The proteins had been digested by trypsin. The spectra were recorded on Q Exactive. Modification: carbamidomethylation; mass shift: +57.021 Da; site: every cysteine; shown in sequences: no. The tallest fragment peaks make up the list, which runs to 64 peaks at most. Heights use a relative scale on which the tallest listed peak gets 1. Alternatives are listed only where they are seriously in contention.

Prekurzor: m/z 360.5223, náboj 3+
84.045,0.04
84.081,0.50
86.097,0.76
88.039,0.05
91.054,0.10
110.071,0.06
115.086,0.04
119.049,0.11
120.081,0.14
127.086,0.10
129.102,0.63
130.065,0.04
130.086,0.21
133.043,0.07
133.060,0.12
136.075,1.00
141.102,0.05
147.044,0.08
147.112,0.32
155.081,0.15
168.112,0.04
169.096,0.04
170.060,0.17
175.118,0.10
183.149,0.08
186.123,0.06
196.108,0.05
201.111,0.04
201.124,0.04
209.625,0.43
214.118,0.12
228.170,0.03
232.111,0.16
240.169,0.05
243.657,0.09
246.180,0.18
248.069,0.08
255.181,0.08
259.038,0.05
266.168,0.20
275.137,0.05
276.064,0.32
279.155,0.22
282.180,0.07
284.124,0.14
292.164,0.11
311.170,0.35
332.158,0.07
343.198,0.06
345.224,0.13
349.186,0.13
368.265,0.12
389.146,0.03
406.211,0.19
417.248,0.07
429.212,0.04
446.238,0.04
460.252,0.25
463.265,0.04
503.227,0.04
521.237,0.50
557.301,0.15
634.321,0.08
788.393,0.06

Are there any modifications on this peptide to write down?
No, none to report.

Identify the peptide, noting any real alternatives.
1. YKGPIDCVK - almost certain, 99%

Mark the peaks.
imm(K-NH3) 84.081 | imm(L/I) 86.097 | imm(D) 88.039 | y1-H2O 129.102 | y1-NH3 130.086 | imm(C(cam)) 133.043 | imm(Y) 136.075 | y1 147.112 | y2-H2O 228.170 | y2 246.180 | b2-NH3 275.137 | b2 292.164 | b3-NH3 332.158 | b3 349.186 | int(IDC) 389.146 | y3 406.211 | b4-NH3 429.212 | b4 446.238 | y4-H2O 503.227 | y4 521.237 | y5 634.321 | y7 788.393

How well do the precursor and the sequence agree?
Compared with the calculated m/z (360.5233), the error amounts to -2.8 ppm.

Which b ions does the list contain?
b2, b3 and b4.

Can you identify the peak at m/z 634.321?
mz=634.321; ion=y5; description=the last 5 residues (IDCVK), charge 1+

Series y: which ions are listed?
y1, y2, y3, y4, y5 and y7.